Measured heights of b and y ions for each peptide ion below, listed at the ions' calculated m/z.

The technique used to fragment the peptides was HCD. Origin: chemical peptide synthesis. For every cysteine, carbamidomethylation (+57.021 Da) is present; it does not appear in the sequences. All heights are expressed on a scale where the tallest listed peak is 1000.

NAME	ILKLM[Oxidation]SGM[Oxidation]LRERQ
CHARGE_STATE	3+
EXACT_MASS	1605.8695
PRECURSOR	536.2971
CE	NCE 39
147.076:667 y1
227.175:778 b2
303.178:778 y2
351.206:222 y5++
355.270:444 b3
432.220:667 y3
453.235:444 y7++
453.743:111 b8++
468.354:333 b4
496.751:889 y8++
570.268:1000 y9++
690.858:778 y11++

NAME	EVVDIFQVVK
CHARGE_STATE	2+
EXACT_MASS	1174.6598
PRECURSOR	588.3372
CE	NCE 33
147.113:260 y1
229.118:700 b2
246.181:330 y2
328.187:130 b3
345.250:350 y3
443.214:100 b4
473.308:320 y4
556.298:20 b5
620.377:870 y5
703.366:70 b6
733.461:410 y6
848.488:1000 y7
947.556:750 y8
1046.625:40 y9

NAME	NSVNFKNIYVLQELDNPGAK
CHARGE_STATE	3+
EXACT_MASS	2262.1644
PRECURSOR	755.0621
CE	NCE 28
147.113:60 y1
202.082:150 b2
218.150:30 y2
275.171:30 y3
301.151:130 b3
357.693:20 y7++
372.224:510 y4
415.194:50 b4
459.246:80 b8++
486.267:280 y5
540.777:240 b9++
542.785:100 y10++
562.262:150 b5
590.311:210 b10++
601.294:510 y6
646.854:60 b11++
690.357:40 b6
710.883:30 b12++
714.378:620 y7
775.404:110 b13++
804.400:150 b7
843.421:1000 y8
917.484:410 b8
924.996:20 y16++
971.479:640 y9
982.018:60 y17++
1031.552:50 y18++
1080.547:420 b9
1084.563:420 y10
1179.616:390 b10
1183.632:130 y11
1292.700:130 b11
1346.695:40 y12

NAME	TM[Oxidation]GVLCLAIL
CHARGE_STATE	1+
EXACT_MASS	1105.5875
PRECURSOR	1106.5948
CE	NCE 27
249.090:30 b2
306.112:30 b3
405.180:160 b4
518.264:200 b5
678.295:240 b6
791.379:380 b7
858.512:20 y8
862.416:1000 b8
975.500:770 b9

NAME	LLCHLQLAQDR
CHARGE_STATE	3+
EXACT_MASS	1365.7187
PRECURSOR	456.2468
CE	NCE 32
175.119:430 y1
227.175:160 b2
245.124:20 y4++
262.636:10 b4++
290.146:130 y2
383.207:50 b6++
387.206:30 b3
418.204:440 y3
489.242:880 y4
490.767:850 y8++
524.265:190 b4
570.783:1000 y9++
602.326:800 y5
627.325:550 y10++
637.349:100 b5
730.384:770 y6
765.408:180 b6
843.468:810 y7
878.492:20 b7
980.527:190 y8

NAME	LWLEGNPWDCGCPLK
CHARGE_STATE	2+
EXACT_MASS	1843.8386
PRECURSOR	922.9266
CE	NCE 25
147.113:40 y1
300.171:480 b2
357.250:170 y3
413.255:140 b3
517.280:20 y4
542.297:90 b4
566.749:70 y9++
574.302:50 y5
599.319:40 b5
623.771:20 y10++
652.282:10 y11++
713.362:160 b6
716.803:20 y12++
734.332:130 y6
773.345:240 y13++
849.359:110 y7
866.385:70 y14++
996.494:10 b8
1035.439:60 y8
1111.521:20 b9
1132.491:1000 y9
1246.534:120 y10
1303.556:360 y11
1432.598:240 y12
1488.604:40 b12
1545.682:220 y13

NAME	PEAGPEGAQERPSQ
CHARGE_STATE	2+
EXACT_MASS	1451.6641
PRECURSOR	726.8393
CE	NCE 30
147.076:250 y1
227.103:625 b2
298.140:250 b3
331.161:562 y3
355.161:500 b4
613.792:312 y12++
616.305:250 y5
653.805:250 b13++
744.363:125 y6
815.401:250 y7
872.422:312 y8
1098.517:1000 y10
1122.517:250 b11
1155.539:250 y11
1226.576:375 y12

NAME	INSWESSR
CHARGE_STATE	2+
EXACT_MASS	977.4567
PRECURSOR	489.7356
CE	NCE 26
175.119:20 y1
228.134:310 b2
262.151:30 y2
315.166:80 b3
332.656:20 y5++
349.183:170 y3
376.172:30 y6++
433.194:30 y7++
478.226:410 y4
664.305:260 y5
751.337:1000 y6
865.380:500 y7

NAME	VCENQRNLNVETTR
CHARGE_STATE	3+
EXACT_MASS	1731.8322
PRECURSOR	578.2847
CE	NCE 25
260.106:170 b2
377.214:40 y3
389.149:30 b3
394.179:10 b6++
451.201:60 b7++
506.257:150 y4
507.743:60 b8++
551.802:50 y9++
564.764:110 b9++
605.325:120 y5
614.299:50 b10++
615.831:50 y10++
672.853:220 y11++
719.368:140 y6
737.374:1000 y12++
817.389:670 y13++
832.452:20 y7
901.394:20 b7
946.495:10 y8
1014.479:10 b8
1128.521:10 b9

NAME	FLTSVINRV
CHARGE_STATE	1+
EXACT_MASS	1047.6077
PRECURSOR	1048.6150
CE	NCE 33
261.160:857 b2
274.187:195 y2
362.207:480 b3
388.230:312 y3
449.239:416 b4
501.314:260 y4
548.308:649 b5
600.383:195 y5
661.392:182 b6
687.415:234 y6
788.462:117 y7
931.536:1000 b8

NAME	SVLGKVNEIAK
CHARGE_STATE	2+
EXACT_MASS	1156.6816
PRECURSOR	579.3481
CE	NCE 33
147.113:470 y1
187.108:820 b2
218.150:360 y2
300.192:100 b3
331.234:110 y3
401.245:140 y7++
429.756:370 y8++
460.277:80 y4
486.298:760 y9++
535.832:80 y10++
574.320:240 y5
673.388:460 y6
801.483:200 y7
827.462:250 b8
858.504:1000 y8
940.546:70 b9
971.588:860 y9

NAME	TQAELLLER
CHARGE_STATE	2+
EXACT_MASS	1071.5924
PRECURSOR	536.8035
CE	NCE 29
175.119:50 y1
230.114:420 b2
301.151:100 b3
304.162:40 y2
417.246:100 y3
430.193:30 b4
486.280:10 y8++
530.330:160 y4
543.277:10 b5
643.414:190 y5
772.456:250 y6
843.493:1000 y7
971.552:10 y8